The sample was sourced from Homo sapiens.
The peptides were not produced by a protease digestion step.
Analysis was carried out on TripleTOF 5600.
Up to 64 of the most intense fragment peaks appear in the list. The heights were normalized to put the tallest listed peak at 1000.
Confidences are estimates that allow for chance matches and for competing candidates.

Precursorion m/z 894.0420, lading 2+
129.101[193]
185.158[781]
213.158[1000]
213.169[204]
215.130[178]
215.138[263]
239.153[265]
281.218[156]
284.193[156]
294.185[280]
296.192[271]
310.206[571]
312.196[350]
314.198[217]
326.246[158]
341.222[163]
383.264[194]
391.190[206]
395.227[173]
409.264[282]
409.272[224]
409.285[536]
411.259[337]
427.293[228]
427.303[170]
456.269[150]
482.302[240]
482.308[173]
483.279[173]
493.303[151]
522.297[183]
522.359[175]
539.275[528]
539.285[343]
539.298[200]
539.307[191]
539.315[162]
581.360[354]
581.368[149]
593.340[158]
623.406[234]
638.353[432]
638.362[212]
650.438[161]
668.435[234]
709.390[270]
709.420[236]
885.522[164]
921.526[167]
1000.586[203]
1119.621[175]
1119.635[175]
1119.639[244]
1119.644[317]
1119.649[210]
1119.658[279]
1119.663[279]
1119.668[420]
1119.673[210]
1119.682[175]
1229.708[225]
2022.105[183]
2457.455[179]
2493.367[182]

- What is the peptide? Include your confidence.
  VILTLQPTLVAVGKSFT
ID confidence: 99%

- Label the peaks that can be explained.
  y(5) 539.285 | y(6) 638.353 | y(7) 709.390 | y(11) 1119.639 | b(2) 213.158 | b(3) 326.246 | b(4) 427.293 | b(6) 668.435 | b(4)-H2O 409.285 | parent-NH3^2 885.522 | internal LVA 284.193 | internal PTL-H2O 294.185 | internal PTL 312.196 | internal LVAV 383.264 | internal PTLV 411.259 | internal PTLVA 482.302 | internal PTLVAV 581.368

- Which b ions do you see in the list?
  b2, b3, b4 and b6.

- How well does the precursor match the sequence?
  The calculated m/z equals 894.0375; accordingly, the error equals +5.0 ppm.

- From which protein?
  Intercellular adhesion molecule 2 (ICAM2, P13598), residues 115 to 131.